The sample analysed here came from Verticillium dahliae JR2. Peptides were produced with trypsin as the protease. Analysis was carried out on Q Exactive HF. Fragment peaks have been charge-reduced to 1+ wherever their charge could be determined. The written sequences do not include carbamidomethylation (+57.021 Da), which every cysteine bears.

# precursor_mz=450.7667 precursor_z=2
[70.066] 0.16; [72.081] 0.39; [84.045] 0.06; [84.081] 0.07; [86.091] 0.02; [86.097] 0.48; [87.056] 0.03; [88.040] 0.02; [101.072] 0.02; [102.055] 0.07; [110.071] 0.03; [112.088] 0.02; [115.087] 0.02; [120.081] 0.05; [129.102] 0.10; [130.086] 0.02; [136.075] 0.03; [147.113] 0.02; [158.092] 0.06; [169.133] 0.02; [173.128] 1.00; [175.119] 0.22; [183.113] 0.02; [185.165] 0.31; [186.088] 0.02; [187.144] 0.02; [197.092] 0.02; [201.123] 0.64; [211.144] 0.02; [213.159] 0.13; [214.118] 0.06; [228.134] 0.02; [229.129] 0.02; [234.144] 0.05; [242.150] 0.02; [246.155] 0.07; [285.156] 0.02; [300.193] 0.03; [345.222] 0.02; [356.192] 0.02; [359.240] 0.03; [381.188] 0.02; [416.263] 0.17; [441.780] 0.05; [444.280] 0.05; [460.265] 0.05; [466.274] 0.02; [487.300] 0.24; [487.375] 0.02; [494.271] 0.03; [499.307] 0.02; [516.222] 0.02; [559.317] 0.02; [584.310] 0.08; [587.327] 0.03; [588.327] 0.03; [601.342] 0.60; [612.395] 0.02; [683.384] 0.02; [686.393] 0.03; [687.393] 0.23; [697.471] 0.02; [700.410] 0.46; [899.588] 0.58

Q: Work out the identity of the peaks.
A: 175.119 y1 +R, 246.155 y2 +A, 359.240 y3 +L, 416.263 y4 +G, 487.300 y5 +A, 601.342 y6 +N, 700.410 y7 +V, 201.123 b2 +SL, 300.193 b3 +V, 158.092 y1-NH3, 229.129 y2-NH3, 584.310 y6-NH3, 683.384 y7-NH3, 183.113 b2-H2O, 173.128 a2, 185.165 LV-CO internal, 186.088 NA internal, 213.159 LV internal, 214.118 VN internal, 242.150 AGL internal, 285.156 VNA internal, 356.192 NAGL internal, 72.081 immonium V, 86.097 immonium L/I, 87.056 immonium N, 112.088 immonium R-NH3

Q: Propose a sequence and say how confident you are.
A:
1. SLVNAGLAR, 99%

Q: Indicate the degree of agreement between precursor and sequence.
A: Taking 450.7667 as the calculated m/z, the error equals 0.0 ppm.

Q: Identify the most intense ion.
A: Ion: a2. m/z: 173.128. Corresponds to the first 2 residues (SL), charge 1+, minus CO.